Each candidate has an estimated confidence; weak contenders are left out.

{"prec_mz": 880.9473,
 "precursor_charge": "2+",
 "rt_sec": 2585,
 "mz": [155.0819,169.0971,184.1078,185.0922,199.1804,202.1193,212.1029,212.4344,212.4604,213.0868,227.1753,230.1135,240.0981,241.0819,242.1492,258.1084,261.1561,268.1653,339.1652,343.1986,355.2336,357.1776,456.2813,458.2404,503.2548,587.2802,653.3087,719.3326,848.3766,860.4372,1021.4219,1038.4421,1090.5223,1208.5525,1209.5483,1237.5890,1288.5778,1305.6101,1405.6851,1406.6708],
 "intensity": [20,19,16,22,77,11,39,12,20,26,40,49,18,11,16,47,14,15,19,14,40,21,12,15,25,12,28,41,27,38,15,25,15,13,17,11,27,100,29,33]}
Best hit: IIQTPGLW[Trp->Kynurenin]ESENQNK - good
Monoisotopic mass: 1759.8741 Da | Precursor mass error: +3.4 ppm | Share of listed intensity explained: 69% | Bonds covered: 9 of 14 | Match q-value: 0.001 | Taxon: Homo sapiens | Neutral mass: 1759.880 Da
Explained peaks: 155.0819 internal-PG | 199.1804 a2 | 202.1193 internal-QT-CO | 212.1029 internal-QT-H2O | 227.1753 b2 | 230.1135 internal-QT | 242.1492 internal-IQ | 261.1561 y2 | 268.1653 internal-PGL | 343.1986 internal-IQT | 355.2336 b3 | 456.2813 b4 | 458.2404 internal-PGLW[Trp->Kynurenin] | 503.2548 y4 | 587.2802 internal-PGLW[Trp->Kynurenin]E | 653.3087 y11++ | 719.3326 y6 | 848.3766 y7 | 1021.4219 y8-NH3 | 1038.4421 y8 | 1208.5525 y10 | 1209.5483 y10 13C | 1288.5778 y11-NH3 | 1305.6101 y11 | 1406.6708 y12

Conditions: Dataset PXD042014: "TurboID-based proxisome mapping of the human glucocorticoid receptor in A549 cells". The sample is from Homo sapiens. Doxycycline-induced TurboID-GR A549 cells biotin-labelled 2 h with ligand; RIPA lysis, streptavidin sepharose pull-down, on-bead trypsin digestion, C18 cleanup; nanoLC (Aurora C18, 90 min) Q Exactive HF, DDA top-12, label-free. The sample: strain: A549; material: cells; extract: streptavidin pull-down of biotinylated proteins. Protein digestion was performed with trypsin. Which instrument and fragmentation? Q Exactive HF and HCD.